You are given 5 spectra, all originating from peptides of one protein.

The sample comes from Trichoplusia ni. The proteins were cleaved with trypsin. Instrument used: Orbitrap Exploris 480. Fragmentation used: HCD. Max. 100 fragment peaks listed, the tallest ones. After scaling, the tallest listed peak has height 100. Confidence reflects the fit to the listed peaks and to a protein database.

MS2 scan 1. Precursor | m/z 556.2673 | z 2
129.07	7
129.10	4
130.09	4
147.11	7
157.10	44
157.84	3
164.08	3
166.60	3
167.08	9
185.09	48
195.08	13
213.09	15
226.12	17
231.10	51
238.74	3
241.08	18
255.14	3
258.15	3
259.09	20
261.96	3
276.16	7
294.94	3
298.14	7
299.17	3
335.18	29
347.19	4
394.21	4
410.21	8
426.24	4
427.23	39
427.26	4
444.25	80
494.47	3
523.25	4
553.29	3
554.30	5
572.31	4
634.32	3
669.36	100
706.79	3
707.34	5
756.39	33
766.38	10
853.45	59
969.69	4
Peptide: EEPSPQPAEK
Est. probability: 99%
Other contenders: nothing close
Peak labels:
* 129.10 = y1-H2O
* 130.09 = y1-NH3
* 147.11 = y1
* 157.10 = internal PS-CO
* 167.08 = internal PS-H2O
* 185.09 = internal PS
* 226.12 = internal PQ
* 231.10 = a2
* 241.08 = b2-H2O
* 258.15 = y2-H2O
* 259.09 = b2
* 276.16 = y2
* 298.14 = internal PAE
* 335.18 = y6++
* 347.19 = y3
* 394.21 = internal PQPA
* 410.21 = internal PSPQ
* 426.24 = y4-H2O
* 427.23 = y8++
* 444.25 = y4
* 523.25 = internal PQPAE
* 554.30 = y5-H2O
* 572.31 = y5
* 669.36 = y6
* 756.39 = y7
* 853.45 = y8

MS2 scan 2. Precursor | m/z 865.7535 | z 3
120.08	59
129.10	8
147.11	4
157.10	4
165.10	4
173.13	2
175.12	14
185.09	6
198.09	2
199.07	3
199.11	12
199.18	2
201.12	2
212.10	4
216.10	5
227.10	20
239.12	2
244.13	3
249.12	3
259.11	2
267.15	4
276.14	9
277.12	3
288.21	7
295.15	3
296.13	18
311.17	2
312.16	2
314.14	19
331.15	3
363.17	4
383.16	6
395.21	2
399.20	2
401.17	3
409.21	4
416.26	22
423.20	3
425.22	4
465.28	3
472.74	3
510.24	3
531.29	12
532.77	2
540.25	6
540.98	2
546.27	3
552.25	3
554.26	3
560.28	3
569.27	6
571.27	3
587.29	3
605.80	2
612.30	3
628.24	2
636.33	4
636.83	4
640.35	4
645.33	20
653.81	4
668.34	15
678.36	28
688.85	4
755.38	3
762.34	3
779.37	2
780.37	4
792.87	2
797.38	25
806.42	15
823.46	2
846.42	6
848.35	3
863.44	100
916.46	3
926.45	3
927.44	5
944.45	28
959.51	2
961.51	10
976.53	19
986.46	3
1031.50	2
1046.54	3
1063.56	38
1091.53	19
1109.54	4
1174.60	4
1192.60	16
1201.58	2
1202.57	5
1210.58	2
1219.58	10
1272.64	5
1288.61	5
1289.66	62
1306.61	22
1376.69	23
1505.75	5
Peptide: KDGGPNVEFFQSPESLGQFDQIR
Est. probability: 99%
Other contenders: nothing close
Peak labels:
* 120.08 = F immonium
* 157.10 = internal SP-CO
* 173.13 = internal SL-CO
* 175.12 = y1
* 185.09 = internal SP
* 198.09 = internal QS-H2O
* 201.12 = internal SL
* 212.10 = internal PN
* 216.10 = internal QS
* 227.10 = b2-NH3
* 244.13 = b2
* 249.12 = internal EF-CO
* 259.11 = internal EF-H2O
* 267.15 = internal FF-CO
* 276.14 = b6-H2O++
* 277.12 = internal EF
* 288.21 = y2
* 295.15 = internal FF
* 296.13 = internal SPE-H2O
* 311.17 = internal PNV
* 314.14 = internal SPE
* 363.17 = internal FQS
* 399.20 = b8++
* 401.17 = internal SPES
* 416.26 = y3
* 423.20 = internal FFQ
* 510.24 = internal FFQS
* 531.29 = y4
* 546.27 = b10++
* 552.25 = b6-NH3
* 569.27 = b6
* 587.29 = internal PNVEF
* 612.30 = internal PESLGQ
* 636.33 = y11-H2O++
* 636.83 = y11-H2O++ M+1
* 640.35 = a7
* 645.33 = y11++
* 653.81 = b12++
* 668.34 = b7
* 678.36 = y5
* 688.85 = y12++
* 779.37 = b8-H2O
* 797.38 = b8
* 806.42 = y6
* 846.42 = y7-NH3
* 863.44 = y7
* 916.46 = a9
* 944.45 = b9
* 959.51 = y8-NH3
* 976.53 = y8
* 1046.54 = y9-NH3
* 1063.56 = y9
* 1091.53 = b10
* 1174.60 = y10-H2O
* 1192.60 = y10
* 1201.58 = b11-H2O
* 1202.57 = b22-NH3++
* 1219.58 = b11
* 1272.64 = y11-NH3
* 1288.61 = b12-H2O
* 1289.66 = y11
* 1306.61 = b12
* 1376.69 = y12

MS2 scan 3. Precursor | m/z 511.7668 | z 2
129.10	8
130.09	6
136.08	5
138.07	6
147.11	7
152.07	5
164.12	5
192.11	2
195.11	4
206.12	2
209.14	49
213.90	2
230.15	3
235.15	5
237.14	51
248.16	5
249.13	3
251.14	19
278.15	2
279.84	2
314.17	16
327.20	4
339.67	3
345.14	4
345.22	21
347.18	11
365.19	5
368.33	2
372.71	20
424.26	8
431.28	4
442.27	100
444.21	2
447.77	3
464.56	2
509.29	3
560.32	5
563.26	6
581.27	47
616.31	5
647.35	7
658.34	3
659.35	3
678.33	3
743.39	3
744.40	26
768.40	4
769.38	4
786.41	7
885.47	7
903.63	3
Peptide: HVQTDPPTK
Est. probability: 99%
Other contenders: nothing close
Peak labels:
* 129.10 = y1-H2O
* 130.09 = y1-NH3
* 147.11 = y1
* 195.11 = internal PP
* 209.14 = a2
* 230.15 = y2-H2O
* 237.14 = b2
* 248.16 = y2
* 327.20 = y3-H2O
* 339.67 = b6++
* 345.14 = internal QTD
* 345.22 = y3
* 347.18 = b3-H2O
* 365.19 = b3
* 424.26 = y4-H2O
* 442.27 = y4
* 444.21 = internal VQTD
* 563.26 = b5-H2O
* 581.27 = b5
* 658.34 = y6
* 678.33 = b6
* 768.40 = y7-H2O
* 769.38 = y7-NH3
* 786.41 = y7
* 885.47 = y8

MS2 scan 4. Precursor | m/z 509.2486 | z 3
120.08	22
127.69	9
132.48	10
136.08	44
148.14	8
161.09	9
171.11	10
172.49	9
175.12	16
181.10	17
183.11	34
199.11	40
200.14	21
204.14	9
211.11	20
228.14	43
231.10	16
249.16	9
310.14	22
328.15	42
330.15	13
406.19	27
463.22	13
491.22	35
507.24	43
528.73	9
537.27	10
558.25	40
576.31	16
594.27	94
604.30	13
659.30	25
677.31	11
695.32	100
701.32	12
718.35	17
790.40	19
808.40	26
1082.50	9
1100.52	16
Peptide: LNPTEYLTSTAC[+57.0215]R
Est. probability: 99%
Other contenders: nothing close
Peak labels:
* 136.08 = Y immonium
* 171.11 = internal PT-CO
* 175.12 = y1
* 181.10 = internal PT-H2O
* 199.11 = internal PT
* 200.14 = a2
* 211.11 = b2-NH3
* 228.14 = b2
* 231.10 = internal TE
* 310.14 = internal PTE-H2O
* 328.15 = internal PTE
* 406.19 = y3
* 491.22 = internal PTEY
* 507.24 = y4
* 537.27 = b5-H2O
* 594.27 = y5
* 604.30 = internal PTEYL
* 677.31 = y6-H2O
* 695.32 = y6
* 701.32 = b6-NH3
* 718.35 = b6
* 790.40 = y7-H2O
* 808.40 = y7
* 1082.50 = y9-H2O
* 1100.52 = y9

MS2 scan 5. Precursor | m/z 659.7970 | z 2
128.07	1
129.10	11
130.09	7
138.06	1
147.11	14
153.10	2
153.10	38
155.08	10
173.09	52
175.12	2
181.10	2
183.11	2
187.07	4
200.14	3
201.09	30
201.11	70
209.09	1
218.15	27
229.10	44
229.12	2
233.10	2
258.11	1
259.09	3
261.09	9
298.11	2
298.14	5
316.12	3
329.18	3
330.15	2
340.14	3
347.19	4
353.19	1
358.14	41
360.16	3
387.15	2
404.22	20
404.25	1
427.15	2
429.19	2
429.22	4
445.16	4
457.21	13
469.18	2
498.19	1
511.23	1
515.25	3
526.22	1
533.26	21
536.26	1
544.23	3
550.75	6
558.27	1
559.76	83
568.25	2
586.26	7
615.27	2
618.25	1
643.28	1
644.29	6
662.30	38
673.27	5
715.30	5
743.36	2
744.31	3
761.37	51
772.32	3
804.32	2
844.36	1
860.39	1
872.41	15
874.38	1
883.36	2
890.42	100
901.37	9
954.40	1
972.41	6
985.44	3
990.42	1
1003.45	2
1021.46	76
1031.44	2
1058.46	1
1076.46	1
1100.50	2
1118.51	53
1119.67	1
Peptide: AEPMEVEEGEAK
Est. probability: 99%
Other contenders: nothing close
Peak labels:
* 129.10 = y1-H2O
* 130.09 = y1-NH3
* 147.11 = y1
* 173.09 = a2
* 187.07 = internal EG
* 200.14 = y2-H2O
* 201.09 = b2
* 201.11 = internal PM-CO
* 218.15 = y2
* 229.10 = internal PM
* 229.12 = internal EV
* 233.10 = internal ME-CO
* 258.11 = internal GEA
* 259.09 = internal EE
* 261.09 = internal ME
* 298.11 = internal EEG-H2O
* 298.14 = b3
* 316.12 = internal EEG
* 329.18 = y3-H2O
* 340.14 = internal EPM-H2O
* 347.19 = y3
* 358.14 = internal EPM
* 360.16 = internal MEV
* 387.15 = internal EGEA
* 404.22 = y4
* 429.19 = b4
* 445.16 = internal EEGE
* 457.21 = internal PMEV
* 511.23 = y9++
* 515.25 = y5-H2O
* 533.26 = y5
* 550.75 = y10-H2O++
* 559.76 = y10++
* 586.26 = internal PMEVE
* 644.29 = y6-H2O
* 662.30 = y6
* 715.30 = internal PMEVEE
* 743.36 = y7-H2O
* 761.37 = y7
* 872.41 = y8-H2O
* 890.42 = y8
* 954.40 = b9-H2O
* 972.41 = b9
* 1003.45 = y9-H2O
* 1021.46 = y9
* 1100.50 = y10-H2O
* 1118.51 = y10

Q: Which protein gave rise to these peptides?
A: SWI/SNF complex subunit SMARCC2 (LOC113499562, A0A7E5W5W6).

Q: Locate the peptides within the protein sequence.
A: KDGGPNVEFFQSPESLGQFDQIR (8-30), HVQTDPPTK (40-48), LNPTEYLTSTACR (466-478), AEPMEVEEGEAK (763-774), EEPSPQPAEK (794-803).

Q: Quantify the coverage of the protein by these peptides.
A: The coverage comes to 67 of 950 residues, or 7%.